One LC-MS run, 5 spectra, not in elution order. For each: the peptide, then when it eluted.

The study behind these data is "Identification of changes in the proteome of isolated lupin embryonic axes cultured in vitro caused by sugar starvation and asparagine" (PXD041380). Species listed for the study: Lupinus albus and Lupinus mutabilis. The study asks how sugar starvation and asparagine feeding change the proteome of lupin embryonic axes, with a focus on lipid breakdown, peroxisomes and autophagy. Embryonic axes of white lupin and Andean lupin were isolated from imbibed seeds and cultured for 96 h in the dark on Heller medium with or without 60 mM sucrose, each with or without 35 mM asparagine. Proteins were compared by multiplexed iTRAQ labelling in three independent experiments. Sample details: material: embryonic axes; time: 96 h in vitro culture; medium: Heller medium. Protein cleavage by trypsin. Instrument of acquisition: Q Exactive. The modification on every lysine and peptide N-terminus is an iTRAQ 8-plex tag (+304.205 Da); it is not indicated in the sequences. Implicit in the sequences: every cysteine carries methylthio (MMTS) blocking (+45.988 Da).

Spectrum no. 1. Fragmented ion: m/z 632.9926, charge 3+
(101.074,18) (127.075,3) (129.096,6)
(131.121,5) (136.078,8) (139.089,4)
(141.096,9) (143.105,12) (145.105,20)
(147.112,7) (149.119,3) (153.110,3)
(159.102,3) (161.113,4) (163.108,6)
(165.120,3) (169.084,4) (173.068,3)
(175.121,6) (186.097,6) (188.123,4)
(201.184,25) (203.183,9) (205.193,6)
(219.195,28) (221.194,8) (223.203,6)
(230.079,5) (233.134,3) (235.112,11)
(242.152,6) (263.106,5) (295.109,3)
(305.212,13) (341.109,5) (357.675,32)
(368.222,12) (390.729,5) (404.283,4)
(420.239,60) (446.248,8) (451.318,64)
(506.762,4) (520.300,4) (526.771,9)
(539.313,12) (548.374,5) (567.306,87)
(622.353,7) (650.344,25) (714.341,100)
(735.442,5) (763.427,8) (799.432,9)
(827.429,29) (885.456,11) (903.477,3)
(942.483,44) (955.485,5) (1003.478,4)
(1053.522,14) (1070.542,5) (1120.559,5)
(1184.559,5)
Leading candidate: DFM[Oxidation]IQGGDFDK (confidence 99%)
Interpreted peaks: int GGD 230.079, int IQ 242.152, int FM[Oxidation] 295.109, tag ion 305.212, b1 420.239, y1 451.318, y7-H2O^2 526.771, a2 539.313, b2 567.306, b3-CH4SO 650.344, b3 714.341, b4-CH4SO 763.427, a4 799.432, b4 827.429, y5 885.456, y6 942.483, b5 955.485, y7-NH3 1053.522, y7 1070.542, b8-CH4SO 1120.559, b8 1184.559
tR = 78.1 min

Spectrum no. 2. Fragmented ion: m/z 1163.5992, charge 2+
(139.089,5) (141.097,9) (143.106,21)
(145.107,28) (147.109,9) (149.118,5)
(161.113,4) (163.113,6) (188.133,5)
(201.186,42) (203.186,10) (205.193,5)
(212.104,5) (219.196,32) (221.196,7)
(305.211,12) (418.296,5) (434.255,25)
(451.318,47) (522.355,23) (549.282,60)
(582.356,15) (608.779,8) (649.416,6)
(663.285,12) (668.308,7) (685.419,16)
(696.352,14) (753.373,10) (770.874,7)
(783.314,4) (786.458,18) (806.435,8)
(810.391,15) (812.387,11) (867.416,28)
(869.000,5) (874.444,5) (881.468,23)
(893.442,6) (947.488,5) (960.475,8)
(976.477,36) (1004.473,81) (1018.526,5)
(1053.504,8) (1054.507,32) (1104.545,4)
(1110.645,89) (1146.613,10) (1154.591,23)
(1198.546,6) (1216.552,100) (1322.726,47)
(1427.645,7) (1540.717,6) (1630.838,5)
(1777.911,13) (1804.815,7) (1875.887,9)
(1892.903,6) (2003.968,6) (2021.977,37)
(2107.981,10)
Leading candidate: EDFGGGHPDPNLTYAK (confidence 99%)
Interpreted peaks: int PN 212.104, tag ion 305.211, b1 434.255, y1 451.318, y2 522.355, b2 549.282, b9^2 608.779, y3 685.419, b3 696.352, b4 753.373, b12^2 770.874, y4 786.458, b5 810.391, b13-H2O^2 812.387, b6 867.416, a7 976.477, b7 1004.473, y7 1110.645, prec-H2O^2 1154.591, b9-H2O 1198.546, b9 1216.552, y9 1322.726, b11 1427.645, b12 1540.717, y13 1630.838, y14 1777.911, b15 1875.887
tR = 57.4 min

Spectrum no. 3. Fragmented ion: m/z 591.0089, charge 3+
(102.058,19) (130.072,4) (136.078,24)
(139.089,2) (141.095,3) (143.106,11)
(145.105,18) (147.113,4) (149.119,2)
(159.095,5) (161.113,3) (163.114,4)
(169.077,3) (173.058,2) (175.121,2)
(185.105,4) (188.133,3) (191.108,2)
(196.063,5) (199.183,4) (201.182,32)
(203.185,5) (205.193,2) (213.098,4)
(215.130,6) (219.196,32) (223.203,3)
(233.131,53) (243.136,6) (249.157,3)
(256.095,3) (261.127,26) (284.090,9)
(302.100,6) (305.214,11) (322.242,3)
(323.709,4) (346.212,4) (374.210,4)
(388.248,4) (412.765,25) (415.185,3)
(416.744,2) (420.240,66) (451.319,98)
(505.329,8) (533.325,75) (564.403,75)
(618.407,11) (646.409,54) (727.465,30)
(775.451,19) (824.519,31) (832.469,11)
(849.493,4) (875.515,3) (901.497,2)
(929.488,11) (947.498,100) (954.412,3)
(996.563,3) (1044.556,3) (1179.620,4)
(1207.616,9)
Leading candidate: DLLEGDPYLK (confidence 95%)
Interpreted peaks: Y immonium 136.078, int LE 243.136, int EGD-H2O 284.090, int EGD 302.100, tag ion 305.214, int PYL 374.210, y4^2 412.765, int LEGD 415.185, b1 420.240, y1 451.319, a2 505.329, b2 533.325, y2 564.403, b3 646.409, y3 727.465, b4 775.451, y4 824.519, b5 832.469, b6-H2O 929.488, b6 947.498, y6 996.563, b7 1044.556, a8 1179.620, b8 1207.616
tR = 92.3 min

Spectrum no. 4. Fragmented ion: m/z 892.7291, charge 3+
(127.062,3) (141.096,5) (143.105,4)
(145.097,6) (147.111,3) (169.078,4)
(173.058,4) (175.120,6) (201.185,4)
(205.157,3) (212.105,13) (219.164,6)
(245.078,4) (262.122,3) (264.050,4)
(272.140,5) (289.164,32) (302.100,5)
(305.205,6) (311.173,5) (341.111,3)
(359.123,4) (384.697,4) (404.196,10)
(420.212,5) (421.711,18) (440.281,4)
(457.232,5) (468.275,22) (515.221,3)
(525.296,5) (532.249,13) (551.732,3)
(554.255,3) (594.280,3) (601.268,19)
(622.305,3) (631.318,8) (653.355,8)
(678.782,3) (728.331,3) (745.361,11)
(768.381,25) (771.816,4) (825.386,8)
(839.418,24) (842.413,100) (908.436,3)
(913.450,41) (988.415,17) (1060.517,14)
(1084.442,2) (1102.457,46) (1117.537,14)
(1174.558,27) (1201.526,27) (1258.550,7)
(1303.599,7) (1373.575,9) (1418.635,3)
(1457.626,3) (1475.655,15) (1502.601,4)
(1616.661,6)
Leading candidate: YGQDACNVGDEGGFAPNVQDNR (confidence 99%)
Interpreted peaks: y1 175.120, int DE 245.078, y2-NH3 272.140, y2 289.164, int GDE 302.100, int PNV 311.173, y7^2 421.711, a1 440.281, y8^2 457.232, b1 468.275, y4-NH3 515.221, b2 525.296, y4 532.249, int PNVQD 554.255, y5 631.318, b3 653.355, y6-NH3 728.331, y6 745.361, b4 768.381, y7-NH3 825.386, b5 839.418, y7 842.413, y8 913.450, b6 988.415, y9 1060.517, b7-H2O 1084.442, b7 1102.457, y10 1117.537, y11 1174.558, b8 1201.526, b9 1258.550, y12 1303.599, b10 1373.575, y13 1418.635, y14-H2O 1457.626, y14 1475.655, b11 1502.601, b13 1616.661
tR = 88.6 min

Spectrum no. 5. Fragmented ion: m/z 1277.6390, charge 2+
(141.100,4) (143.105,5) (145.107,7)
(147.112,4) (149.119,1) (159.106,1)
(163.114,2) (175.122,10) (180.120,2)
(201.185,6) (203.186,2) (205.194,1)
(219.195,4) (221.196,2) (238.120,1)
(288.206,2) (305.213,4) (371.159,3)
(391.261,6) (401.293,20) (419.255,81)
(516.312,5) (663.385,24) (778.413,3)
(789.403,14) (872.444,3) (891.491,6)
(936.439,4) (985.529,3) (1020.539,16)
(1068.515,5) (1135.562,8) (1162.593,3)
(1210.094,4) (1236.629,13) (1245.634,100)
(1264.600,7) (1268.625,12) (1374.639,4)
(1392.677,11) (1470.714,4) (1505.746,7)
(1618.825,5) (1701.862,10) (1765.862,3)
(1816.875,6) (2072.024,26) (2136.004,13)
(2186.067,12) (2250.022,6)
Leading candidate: NPSADM[Oxidation]LLQEDELDFDLIR (confidence 99%)
Interpreted peaks: y1 175.122, y2 288.206, tag ion 305.213, a1 391.261, y3 401.293, b1 419.255, b2 516.312, y5 663.385, y6 778.413, b5 789.403, b6-CH4SO 872.444, y7 891.491, b6 936.439, b7-CH4SO 985.529, y8 1020.539, y18^2 1068.515, y9 1135.562, b8 1162.593, prec-CH4SO^2 1245.634, y10 1264.600, prec-H2O^2 1268.625, y11-H2O 1374.639, y11 1392.677, y12 1505.746, y13 1618.825, y14-CH4SO 1701.862, y14 1765.862, y18-CH4SO 2072.024, y18 2136.004, b17-NH3 2250.022
tR = 144.5 min